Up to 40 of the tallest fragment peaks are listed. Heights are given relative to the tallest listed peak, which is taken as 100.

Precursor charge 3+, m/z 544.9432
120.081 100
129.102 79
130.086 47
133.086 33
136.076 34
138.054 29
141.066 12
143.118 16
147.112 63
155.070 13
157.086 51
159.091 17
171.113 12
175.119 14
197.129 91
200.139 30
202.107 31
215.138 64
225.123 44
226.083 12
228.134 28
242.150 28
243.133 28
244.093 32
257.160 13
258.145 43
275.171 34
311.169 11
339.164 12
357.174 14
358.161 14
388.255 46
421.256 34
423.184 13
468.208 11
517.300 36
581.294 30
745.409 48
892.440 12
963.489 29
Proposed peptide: ELENLAAM[Oxidation]DLELQK
Reliability: 99%
Mods: oxidation on M8; Monoisotopic mass: 1631.8076 Da; Error: +0.1 ppm; Bonds covered: 8 of 13; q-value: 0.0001; Protein: Secretogranin-1 (CHGB, P05060); Species: Homo sapiens; Neutral mass: 1631.808 Da; Residues whose order the peaks leave open: E1-L2, E3-A6, D9-L10
Peak labels:
* 147.112 = y1
* 275.171 = y2
* 388.255 = y3
* 517.300 = y4
* 745.409 = y6
* 892.440 = y7
* 963.489 = y8
* 243.133 = b2
* 129.102 = y1-H2O
* 130.086 = y1-NH3
* 257.160 = y2-H2O
* 258.145 = y2-NH3
* 225.123 = b2-H2O
* 468.208 = b4-H2O
* 581.294 = b5-H2O
* 215.138 = a2
* 200.139 = int. NL-CO
* 226.083 = int. EN-H2O
* 228.134 = int. NL
* 242.150 = int. LQ
* 244.093 = int. EN
* 339.164 = int. LEN-H2O
* 357.174 = int. LEN
* 358.161 = int. DLE

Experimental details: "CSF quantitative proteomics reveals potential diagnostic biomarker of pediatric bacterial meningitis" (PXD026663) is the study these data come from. The sample under study is from Homo sapiens. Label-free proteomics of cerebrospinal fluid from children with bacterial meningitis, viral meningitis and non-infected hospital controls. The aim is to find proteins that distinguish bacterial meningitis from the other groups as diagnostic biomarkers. Conditions of this sample: material: cerebrospinal fluid. The protease used was trypsin. Acquired on Q Exactive. Where isotope peaks gave a fragment's charge, it was converted to its singly charged m/z.